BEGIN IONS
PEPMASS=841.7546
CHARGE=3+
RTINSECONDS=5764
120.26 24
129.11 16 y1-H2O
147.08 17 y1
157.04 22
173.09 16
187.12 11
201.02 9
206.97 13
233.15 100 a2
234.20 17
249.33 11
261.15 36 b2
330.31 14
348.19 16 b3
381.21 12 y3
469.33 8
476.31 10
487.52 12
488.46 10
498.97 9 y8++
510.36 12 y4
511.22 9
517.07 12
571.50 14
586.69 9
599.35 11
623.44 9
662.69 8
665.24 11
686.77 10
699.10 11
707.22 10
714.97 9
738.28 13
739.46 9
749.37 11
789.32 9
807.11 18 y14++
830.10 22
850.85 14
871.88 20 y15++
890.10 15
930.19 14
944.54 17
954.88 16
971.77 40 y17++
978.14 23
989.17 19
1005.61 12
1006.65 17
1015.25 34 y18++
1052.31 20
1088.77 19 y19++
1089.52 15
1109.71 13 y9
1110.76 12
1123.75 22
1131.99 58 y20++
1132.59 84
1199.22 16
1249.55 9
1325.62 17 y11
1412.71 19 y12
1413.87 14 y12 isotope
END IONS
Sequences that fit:
#1 FLSFSSLESLSSELEQTKEFSK [99%]
PTMs: none | Monoisotopic mass: 2522.2428 Da | Explained intensity: 40% | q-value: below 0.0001 | Protein's organism: Mus musculus | Precursor neutral mass: 2522.242 Da | Residues whose order the peaks leave open: F1-L2, S6-L7, S9-L10, S12-E13, E15-K18, F20-S21

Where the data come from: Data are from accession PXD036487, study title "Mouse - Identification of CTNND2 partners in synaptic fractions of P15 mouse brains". The sample analysed here came from Mus musculus. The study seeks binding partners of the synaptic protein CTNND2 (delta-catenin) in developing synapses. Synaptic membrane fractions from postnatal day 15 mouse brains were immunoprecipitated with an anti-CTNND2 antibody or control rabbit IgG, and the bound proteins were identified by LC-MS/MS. Conditions of this sample: strain: Swiss; material: brain synaptic membrane fraction; time: postnatal day 15. The protease used was trypsin. The fragmentation method was HCD, and the measurements were made on Orbitrap Fusion. Fragment tolerance: 0.5 m/z.